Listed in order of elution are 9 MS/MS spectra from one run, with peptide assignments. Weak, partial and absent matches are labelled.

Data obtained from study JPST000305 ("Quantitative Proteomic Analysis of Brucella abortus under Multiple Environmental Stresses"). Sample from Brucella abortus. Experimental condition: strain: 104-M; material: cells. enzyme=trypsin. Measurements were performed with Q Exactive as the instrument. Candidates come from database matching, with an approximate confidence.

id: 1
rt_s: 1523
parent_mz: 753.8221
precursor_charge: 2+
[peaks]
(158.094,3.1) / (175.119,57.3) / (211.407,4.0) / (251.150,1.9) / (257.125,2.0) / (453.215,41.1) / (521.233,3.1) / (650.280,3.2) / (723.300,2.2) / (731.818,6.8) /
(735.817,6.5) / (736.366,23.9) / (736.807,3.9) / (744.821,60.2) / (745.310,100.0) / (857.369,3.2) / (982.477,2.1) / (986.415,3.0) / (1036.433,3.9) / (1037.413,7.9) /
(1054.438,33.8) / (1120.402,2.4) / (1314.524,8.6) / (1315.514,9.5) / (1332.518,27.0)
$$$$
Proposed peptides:
1) QQIEETTSDYDR with a sodium ion in place of a proton (+21.982 Da); the site is not settled, probability 40%
Measured neutral mass: 1505.630 Da
Peak annotations:
  175.119 y1+ +R
  453.215 y3+ +YD
  857.369 y7+
  986.415 y8+ +E
  257.125 b2+ +QQ
  521.233 b4+ +IE(na)
  650.280 b5+ +E
  1054.438 b9+
  1332.518 b11+ +YD
  158.094 y1-NH3+
  1120.402 y9-NH3+
  1036.433 b9-H2O+
  1037.413 b9-NH3+
  1314.524 b11-H2O+
  1315.514 b11-NH3+
  744.821 precursor-H2O++
  745.310 precursor-NH3++

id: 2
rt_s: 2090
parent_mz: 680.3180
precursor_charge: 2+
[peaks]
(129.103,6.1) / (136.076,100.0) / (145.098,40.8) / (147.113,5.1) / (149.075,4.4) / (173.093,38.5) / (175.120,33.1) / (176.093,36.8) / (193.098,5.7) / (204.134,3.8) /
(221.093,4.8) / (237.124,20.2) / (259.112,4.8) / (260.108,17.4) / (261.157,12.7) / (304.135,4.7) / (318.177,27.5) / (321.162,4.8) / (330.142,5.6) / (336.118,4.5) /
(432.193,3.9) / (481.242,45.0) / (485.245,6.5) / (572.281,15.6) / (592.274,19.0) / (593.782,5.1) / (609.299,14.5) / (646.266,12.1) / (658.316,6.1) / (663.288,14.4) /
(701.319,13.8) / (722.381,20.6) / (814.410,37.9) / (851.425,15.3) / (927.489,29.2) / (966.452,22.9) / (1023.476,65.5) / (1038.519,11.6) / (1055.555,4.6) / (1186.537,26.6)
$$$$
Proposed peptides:
1) ATYGDELQYGGGK selected as M+1, probability 99%
Intensity explained: 62%; Measured neutral mass: 1358.621 Da (M+1 peak)
Peak annotations:
  147.113 y1+ +K
  204.134 y2+ +G
  261.157 y3+ +G
  318.177 y4+ +G
  481.242 y5+ +Y
  609.299 y6+ +Q
  722.381 y7+ +L
  851.425 y8+ +E
  966.452 y9+ +D
  1023.476 y10+ +G
  1186.537 y11+ +Y
  173.093 b2+ +AT
  129.103 y1-H2O+
  592.274 y6-NH3+
  145.098 a2+
  193.098 internal YG-CO
  221.093 internal YG
  336.118 internal YGD
  136.076 immonium Y

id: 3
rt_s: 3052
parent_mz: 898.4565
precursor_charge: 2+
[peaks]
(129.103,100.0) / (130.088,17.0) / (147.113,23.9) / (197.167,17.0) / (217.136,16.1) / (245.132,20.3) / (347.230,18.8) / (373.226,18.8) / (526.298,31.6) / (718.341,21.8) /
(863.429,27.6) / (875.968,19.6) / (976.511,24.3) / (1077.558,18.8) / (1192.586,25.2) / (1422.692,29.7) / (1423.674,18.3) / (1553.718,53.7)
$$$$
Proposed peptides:
1) KLMTEDTIAENMASIK selected as M+1, probability 99%
Intensity explained: 83%; Measured neutral mass: 1794.898 Da (M+1 peak)
Peak annotations:
  147.113 y1+ +K
  347.230 y3+ +SI
  863.429 y8+
  976.511 y9+ +I
  1077.558 y10+ +T
  1192.586 y11+ +D
  1422.692 y13+ +TE
  1553.718 y14+ +M
  373.226 b3+ +KLM
  718.341 b6+ +TED
  129.103 y1-H2O+
  130.088 y1-NH3+
  217.136 internal LM-CO
  245.132 internal LM

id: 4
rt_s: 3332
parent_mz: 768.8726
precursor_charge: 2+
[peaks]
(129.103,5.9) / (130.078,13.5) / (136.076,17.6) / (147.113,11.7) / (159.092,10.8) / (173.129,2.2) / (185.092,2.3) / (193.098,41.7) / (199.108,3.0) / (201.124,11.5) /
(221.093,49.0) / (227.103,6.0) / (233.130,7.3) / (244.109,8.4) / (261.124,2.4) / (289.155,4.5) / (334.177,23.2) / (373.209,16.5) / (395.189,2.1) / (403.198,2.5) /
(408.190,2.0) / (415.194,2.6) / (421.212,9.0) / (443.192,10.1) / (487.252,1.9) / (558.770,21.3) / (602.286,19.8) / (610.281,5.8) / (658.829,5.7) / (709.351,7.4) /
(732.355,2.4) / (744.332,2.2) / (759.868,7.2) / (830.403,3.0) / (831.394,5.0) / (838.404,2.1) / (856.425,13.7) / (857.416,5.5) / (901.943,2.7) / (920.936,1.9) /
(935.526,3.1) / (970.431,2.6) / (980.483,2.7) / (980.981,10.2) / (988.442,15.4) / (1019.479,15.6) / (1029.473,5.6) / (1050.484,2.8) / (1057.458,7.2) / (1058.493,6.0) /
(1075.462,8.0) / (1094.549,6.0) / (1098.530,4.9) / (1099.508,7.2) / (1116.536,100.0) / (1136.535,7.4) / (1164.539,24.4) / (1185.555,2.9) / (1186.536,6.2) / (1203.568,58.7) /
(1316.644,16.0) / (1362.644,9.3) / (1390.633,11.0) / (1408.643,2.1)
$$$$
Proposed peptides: no confident match
Measured neutral mass: 1535.731 Da

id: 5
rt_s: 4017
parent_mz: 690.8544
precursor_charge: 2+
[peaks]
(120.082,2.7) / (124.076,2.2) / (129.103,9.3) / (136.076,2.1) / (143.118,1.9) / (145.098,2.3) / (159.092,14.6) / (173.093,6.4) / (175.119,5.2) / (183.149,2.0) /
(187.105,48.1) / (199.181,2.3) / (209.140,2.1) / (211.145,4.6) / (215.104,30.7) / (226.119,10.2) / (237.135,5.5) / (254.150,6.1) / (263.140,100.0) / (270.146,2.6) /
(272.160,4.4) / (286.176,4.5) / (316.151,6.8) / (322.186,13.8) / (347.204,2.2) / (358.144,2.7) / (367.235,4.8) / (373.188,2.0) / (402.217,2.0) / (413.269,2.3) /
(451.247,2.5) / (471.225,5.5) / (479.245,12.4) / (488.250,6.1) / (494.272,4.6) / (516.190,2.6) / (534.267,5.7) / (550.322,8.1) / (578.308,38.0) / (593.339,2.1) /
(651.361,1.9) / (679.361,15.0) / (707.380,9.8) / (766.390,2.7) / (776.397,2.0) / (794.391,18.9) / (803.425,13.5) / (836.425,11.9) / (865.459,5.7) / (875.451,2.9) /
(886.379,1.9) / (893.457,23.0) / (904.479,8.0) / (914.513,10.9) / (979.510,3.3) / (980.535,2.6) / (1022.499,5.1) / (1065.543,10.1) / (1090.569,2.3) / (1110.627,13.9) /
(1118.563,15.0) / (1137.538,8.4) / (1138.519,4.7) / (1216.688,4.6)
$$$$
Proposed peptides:
1) DVTPLMHVPQPF, probability 55%
Measured neutral mass: 1379.694 Da
Peak annotations:
  263.140 y2+ +PF
  488.250 y4+ +PQ
  1065.543 y9+
  215.104 b2+ +DV
  316.151 b3+ +T
  794.391 b7+
  893.457 b8+ +V
  1118.563 b10+ +PQ
  373.188 y3-H2O+
  471.225 y4-NH3+
  875.451 b8-H2O+
  187.105 a2+
  766.390 a7+
  865.459 a8+
  1090.569 a10+
  183.149 internal PL-CO
  209.140 internal HV-CO
  211.145 internal PL
  226.119 internal PQ
  237.135 internal HV
  479.245 internal PLMH
  120.082 immonium F

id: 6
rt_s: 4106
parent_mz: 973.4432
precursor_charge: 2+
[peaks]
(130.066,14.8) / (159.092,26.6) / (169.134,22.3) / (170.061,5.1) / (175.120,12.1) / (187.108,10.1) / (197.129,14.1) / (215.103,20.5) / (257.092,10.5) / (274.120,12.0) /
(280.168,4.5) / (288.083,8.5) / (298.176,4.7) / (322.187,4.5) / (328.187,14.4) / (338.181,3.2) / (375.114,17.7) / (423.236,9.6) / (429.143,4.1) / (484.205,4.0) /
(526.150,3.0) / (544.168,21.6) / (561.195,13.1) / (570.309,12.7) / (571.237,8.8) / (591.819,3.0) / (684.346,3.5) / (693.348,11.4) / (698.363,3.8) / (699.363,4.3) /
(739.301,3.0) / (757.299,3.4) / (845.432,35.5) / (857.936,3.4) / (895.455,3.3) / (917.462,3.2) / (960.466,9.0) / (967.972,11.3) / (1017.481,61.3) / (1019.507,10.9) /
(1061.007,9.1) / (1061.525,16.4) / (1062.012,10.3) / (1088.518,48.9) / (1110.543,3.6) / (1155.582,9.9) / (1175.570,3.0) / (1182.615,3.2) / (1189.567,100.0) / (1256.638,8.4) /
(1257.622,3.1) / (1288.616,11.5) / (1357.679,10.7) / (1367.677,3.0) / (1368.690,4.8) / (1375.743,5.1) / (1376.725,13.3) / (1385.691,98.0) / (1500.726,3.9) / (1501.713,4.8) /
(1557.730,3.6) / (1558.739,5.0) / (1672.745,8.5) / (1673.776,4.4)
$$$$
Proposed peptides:
1) WSN(deam)GDPVTAGDFQFTFR, probability 90%
Intensity explained: 70%; Measured neutral mass: 1944.872 Da
Peak annotations:
  175.120 y1+ +R
  322.187 y2+ +F
  423.236 y3+ +T
  570.309 y4+ +F
  698.363 y5+ +Q
  845.432 y6+ +F
  960.466 y7+ +D
  1017.481 y8+ +G
  1088.518 y9+ +A
  1189.567 y10+ +T
  1385.691 y12+ +PV
  693.348 y12++
  1500.726 y13+ +D
  1557.730 y14+ +G
  1672.745 y15+ +N(deam)
  274.120 b2+ +WS
  561.195 b5+ +N(deam)GD
  1367.677 y12-H2O+
  684.346 y12-H2O++
  429.143 b4-NH3+
  544.168 b5-NH3+
  739.301 b7-H2O+
  169.134 internal PV-CO
  197.129 internal PV
  280.168 internal PVT-H2O
  288.083 internal N(deam)GD
  298.176 internal PVT
  375.114 internal SN(deam)GD
  159.092 immonium W
  1368.690 y12-H2O+ iso1
  1558.739 y14+ iso1

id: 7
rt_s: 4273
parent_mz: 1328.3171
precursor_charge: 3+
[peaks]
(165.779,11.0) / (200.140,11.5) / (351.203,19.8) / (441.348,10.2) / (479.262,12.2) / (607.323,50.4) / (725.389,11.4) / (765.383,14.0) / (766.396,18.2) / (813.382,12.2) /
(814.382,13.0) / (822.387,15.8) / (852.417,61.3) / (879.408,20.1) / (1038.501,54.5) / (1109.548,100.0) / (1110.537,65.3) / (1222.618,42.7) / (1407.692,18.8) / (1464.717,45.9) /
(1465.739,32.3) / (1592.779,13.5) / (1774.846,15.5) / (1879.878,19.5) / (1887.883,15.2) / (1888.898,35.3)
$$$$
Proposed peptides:
1) NISSGVAHVNSTFNNTMITITDAQGNAIAWSSAGAQGFK selected as M+2, probability 90%
Intensity explained: 81%; Measured neutral mass: 3981.929 Da (M+2 peak)
Peak annotations:
  351.203 y3+ +GFK
  479.262 y4+ +Q
  607.323 y6+ +GA
  765.383 y8+ +SA
  852.417 y9+ +S
  1038.501 y10+ +W
  1109.548 y11+ +A
  1222.618 y12+ +I
  1407.692 y14+ +NA
  1464.717 y15+ +G
  1592.779 y16+ +Q
  1879.878 y19+ +TDA
  766.396 b8+
  822.387 b16++
  1774.846 b17+ +M
  1887.883 b18+ +I
  813.382 b16-H2O++
  879.408 b17-NH3++
  200.140 a2+
  1888.898 b18+ iso1

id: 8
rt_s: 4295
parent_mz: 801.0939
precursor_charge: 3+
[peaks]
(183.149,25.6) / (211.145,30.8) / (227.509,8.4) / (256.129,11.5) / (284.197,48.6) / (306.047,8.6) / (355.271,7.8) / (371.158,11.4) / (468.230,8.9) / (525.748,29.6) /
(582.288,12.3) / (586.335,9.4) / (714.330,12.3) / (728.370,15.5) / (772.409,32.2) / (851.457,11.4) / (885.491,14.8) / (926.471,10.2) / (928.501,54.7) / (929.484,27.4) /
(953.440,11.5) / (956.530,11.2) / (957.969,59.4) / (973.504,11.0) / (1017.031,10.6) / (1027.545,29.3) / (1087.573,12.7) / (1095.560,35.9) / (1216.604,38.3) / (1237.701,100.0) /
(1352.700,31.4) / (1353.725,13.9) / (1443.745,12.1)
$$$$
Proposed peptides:
1) LPSASTGSPHLDPLVSLINYYR selected as M+1, probability 90%
Intensity explained: 46%; Measured neutral mass: 2400.260 Da (M+1 peak)
Peak annotations:
  728.370 y5+
  928.501 y7+ +SL
  1027.545 y8+ +V
  1237.701 y10+ +PL
  1352.700 y11+ +D
  1095.560 y20++
  211.145 b2+ +LP
  468.230 b10++
  582.288 b12++ +LD
  183.149 a2+
  256.129 internal PSA

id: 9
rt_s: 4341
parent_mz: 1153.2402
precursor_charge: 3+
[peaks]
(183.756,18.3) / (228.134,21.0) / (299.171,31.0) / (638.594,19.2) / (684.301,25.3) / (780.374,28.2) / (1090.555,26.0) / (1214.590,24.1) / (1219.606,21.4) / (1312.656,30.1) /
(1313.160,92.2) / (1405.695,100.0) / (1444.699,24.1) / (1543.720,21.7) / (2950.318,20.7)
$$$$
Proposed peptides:
1) LNAAAEMMPVSWNTVANLHPFAPAEQVQGYAK selected as M+2, probability 60%
Measured neutral mass: 3456.699 Da (M+2 peak)
Peak annotations:
  1090.555 y10+
  1405.695 y13+ +PFA
  1214.590 y22++
  1312.656 y24++ +PV
  1543.720 y28++
  228.134 b2+ +LN
  299.171 b3+ +A
  684.301 b7-NH3+
  1313.160 y24++ iso1